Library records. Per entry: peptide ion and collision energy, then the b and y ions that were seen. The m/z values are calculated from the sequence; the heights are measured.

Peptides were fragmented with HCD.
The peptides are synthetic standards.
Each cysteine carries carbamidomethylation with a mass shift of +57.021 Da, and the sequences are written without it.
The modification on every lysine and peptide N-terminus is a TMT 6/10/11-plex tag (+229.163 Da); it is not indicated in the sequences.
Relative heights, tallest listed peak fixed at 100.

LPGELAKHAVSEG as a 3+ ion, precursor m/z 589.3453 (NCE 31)
[205.082]=3 "y2"
[292.114]=8 "y3"
[343.254]=19 "b1"
[478.772]=3 "y7 2+"
[497.328]=1 "b3"
[514.290]=1 "y8 2+"
[570.832]=4 "y9 2+"
[584.379]=100 "b7 2+"
[599.278]=9 "y6"
[626.371]=24 "b4"
[652.908]=27 "b8 2+"
[688.427]=12 "b9 2+"
[712.391]=12 "y12 2+"
[737.961]=7 "b10 2+"
[739.455]=5 "b5"
[810.492]=3 "b6"
[956.536]=3 "y7"

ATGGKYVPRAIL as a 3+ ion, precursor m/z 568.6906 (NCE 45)
[132.102]=7 "y1"
[245.186]=7 "y2"
[301.207]=33 "b1"
[402.255]=15 "b2"
[437.282]=91 "b5 2+"
[459.276]=9 "b3"
[516.298]=12 "b4"
[518.813]=100 "b6 2+"
[568.347]=71 "b7 2+"
[569.377]=40 "y5"
[616.874]=10 "b8 2+"
[651.908]=7 "y10 2+"
[668.445]=7 "y6"
[694.924]=6 "b9 2+"
[702.432]=8 "y11 2+"
[831.509]=9 "y7"
[873.556]=3 "b5"
[1036.619]=2 "b6"
[1135.688]=3 "b7"

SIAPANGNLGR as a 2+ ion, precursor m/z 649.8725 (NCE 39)
[175.119]=32 "y1"
[232.140]=8 "y2"
[317.202]=76 "b1"
[345.224]=6 "y3"
[399.714]=4 "y8 2+"
[430.286]=65 "b2"
[459.267]=2 "y4"
[501.323]=100 "b3"
[516.289]=11 "y5"
[598.376]=3 "b4"
[630.332]=8 "y6"
[669.413]=21 "b5"
[701.369]=5 "y7"
[783.456]=9 "b6"
[798.422]=75 "y8"
[840.478]=12 "b7"
[869.459]=52 "y9"
[954.521]=19 "b8"
[982.543]=26 "y10"
[1067.605]=4 "b9"

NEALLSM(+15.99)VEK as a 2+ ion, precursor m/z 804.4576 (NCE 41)
[344.213]=35 "b1"
[376.276]=59 "y1"
[473.256]=76 "b2"
[505.318]=25 "y2"
[544.293]=100 "b3"
[604.387]=17 "y3"
[657.377]=81 "b4"
[751.422]=4 "y4"
[770.461]=38 "b5"
[838.454]=1 "y5"
[857.493]=21 "b6"

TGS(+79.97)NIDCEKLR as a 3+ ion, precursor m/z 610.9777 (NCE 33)
[175.119]=18 "y1"
[288.203]=1 "y2"
[323.234]=9 "y3 2+"
[331.218]=4 "b1"
[387.755]=3 "y4 2+"
[388.239]=3 "b2"
[467.771]=100 "y5 2+"
[525.284]=14 "y6 2+"
[581.826]=5 "y7 2+"
[638.848]=19 "y8 2+"
[669.281]=1 "b4"
[772.365]=2 "b9 2+"
[782.365]=3 "b5"
[828.907]=3 "b10 2+"
[897.392]=6 "b6"

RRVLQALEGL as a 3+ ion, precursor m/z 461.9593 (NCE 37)
[132.102]=63 "y1"
[189.123]=45 "y2"
[271.690]=4 "b2 2+"
[321.224]=1 "b3 2+"
[377.766]=5 "b4 2+"
[386.271]=6 "b1"
[441.795]=55 "b5 2+"
[477.314]=100 "b6 2+"
[533.856]=46 "b7 2+"
[598.377]=59 "b8 2+"
[626.888]=35 "b9 2+"
[882.583]=1 "b5"
[953.621]=3 "b6"

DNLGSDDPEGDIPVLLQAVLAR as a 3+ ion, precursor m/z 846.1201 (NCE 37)
[175.119]=10 "y1"
[246.156]=5 "y2"
[345.197]=4 "b1"
[359.240]=6 "y3"
[458.309]=5 "y4"
[459.240]=8 "b2"
[529.346]=8 "y5"
[540.350]=3 "y10 2+"
[572.324]=13 "b3"
[629.346]=13 "b4"
[657.404]=17 "y6"
[716.378]=7 "b5"
[770.488]=18 "y7"
[831.405]=23 "b6"
[883.572]=22 "y8"
[946.432]=83 "b7"
[982.641]=8 "y9"
[1079.693]=100 "y10"
[1172.527]=4 "b9"
[1192.778]=2 "y11"
[1344.575]=35 "b11"
[1364.826]=4 "y13"
[1457.659]=5 "b12"

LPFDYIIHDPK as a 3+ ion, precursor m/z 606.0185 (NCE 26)
[343.254]=9 "b1"
[363.211]=55 "y4 2+"
[376.276]=7 "y1"
[419.753]=23 "y5 2+"
[440.307]=3 "b2"
[473.328]=100 "y2"
[476.295]=3 "y6 2+"
[557.827]=22 "y7 2+"
[587.375]=2 "b3"
[588.355]=39 "y3"
[614.850]=30 "b8 2+"
[615.340]=20 "y8 2+"
[672.363]=78 "b9 2+"
[702.402]=28 "b4"
[725.414]=30 "y4"
[737.401]=13 "y10 2+"
[838.498]=8 "y5"
[865.466]=29 "b5"
[951.582]=2 "y6"
[978.550]=38 "b6"
[1091.634]=41 "b7"

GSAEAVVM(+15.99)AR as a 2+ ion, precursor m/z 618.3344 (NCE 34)
[175.119]=90 "y1"
[246.156]=28 "y2"
[287.192]=22 "b1"
[374.224]=19 "b2"
[393.191]=4 "y3"
[445.261]=15 "b3"
[492.260]=6 "y4"
[574.303]=59 "b4"
[591.328]=3 "y5"
[645.341]=80 "b5"
[662.365]=16 "y6"
[744.409]=100 "b6"
[791.408]=3 "y7"
[843.477]=57 "b7"
[862.445]=5 "y8"
[949.477]=5 "y9"
[990.513]=13 "b8"
[1061.550]=10 "b9"